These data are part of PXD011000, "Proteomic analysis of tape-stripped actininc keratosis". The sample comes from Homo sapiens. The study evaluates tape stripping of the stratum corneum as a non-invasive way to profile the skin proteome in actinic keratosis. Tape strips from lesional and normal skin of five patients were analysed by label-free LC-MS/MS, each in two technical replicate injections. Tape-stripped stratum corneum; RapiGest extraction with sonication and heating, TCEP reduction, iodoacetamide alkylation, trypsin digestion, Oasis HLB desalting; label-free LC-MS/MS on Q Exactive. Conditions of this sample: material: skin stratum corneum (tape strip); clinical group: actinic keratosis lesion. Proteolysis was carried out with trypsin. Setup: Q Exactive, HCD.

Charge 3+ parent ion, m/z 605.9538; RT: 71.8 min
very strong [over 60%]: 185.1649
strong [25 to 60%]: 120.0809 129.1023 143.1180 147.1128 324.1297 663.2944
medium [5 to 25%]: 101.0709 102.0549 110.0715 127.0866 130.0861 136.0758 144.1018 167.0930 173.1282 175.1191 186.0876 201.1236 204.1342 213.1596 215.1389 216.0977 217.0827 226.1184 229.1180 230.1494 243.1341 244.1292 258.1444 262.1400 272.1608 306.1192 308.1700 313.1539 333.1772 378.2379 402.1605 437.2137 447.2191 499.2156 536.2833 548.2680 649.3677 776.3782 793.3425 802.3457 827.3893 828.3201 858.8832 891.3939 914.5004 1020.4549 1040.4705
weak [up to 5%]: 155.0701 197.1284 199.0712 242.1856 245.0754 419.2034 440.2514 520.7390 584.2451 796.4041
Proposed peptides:
- VIEH[+57.0215]IM[+15.9949]EDLDTNADK - 60%
- VIE[+57.0215]HIM[+15.9949]EDLDTNADK - 15%
- other - 25%
The doubt is over which residue is modified.
Neutral mass: 1814.840 Da
Interpreted peaks (top candidate): 102.0549 [immonium E] | 110.0715 [immonium H] | 129.1023 [y1-H2O] | 130.0861 [y1-NH3] | 147.1128 [y1] | 167.0930 [y3²⁺] | 185.1649 [a2] | 186.0876 [int(NA)] | 199.0712 [int(DT-H2O)] | 201.1236 [int(DL-CO)] | 213.1596 [b2] | 215.1389 [int(IE-CO)] | 216.0977 [int(TN)] | 217.0827 [int(DT)] | 229.1180 [int(DL)] | 243.1341 [int(IE)] | 244.1292 [y2-H2O] | 245.0754 [int(ED)] | 262.1400 [y2] | 306.1192 [int(EH[+57.0215]-H2O)] | 308.1700 [int(H[+57.0215]I)] | 324.1297 [int(EH[+57.0215])] | 333.1772 [y3] | 402.1605 [int(DTNA)] | 419.2034 [int(IEH[+57.0215]-H2O)] | 437.2137 [int(IEH[+57.0215])] | 447.2191 [y4] | 520.7390 [b8²⁺] | 536.2833 [b4] | 548.2680 [y5] | 584.2451 [y10²⁺] | 649.3677 [b5] | 663.2944 [y6] | 776.3782 [y7] | 793.3425 [y13-H2O²⁺] | 796.4041 [b6] | 802.3457 [y13²⁺] | 858.8832 [y14²⁺] | 1020.4549 [y9] | 1040.4705 [b8]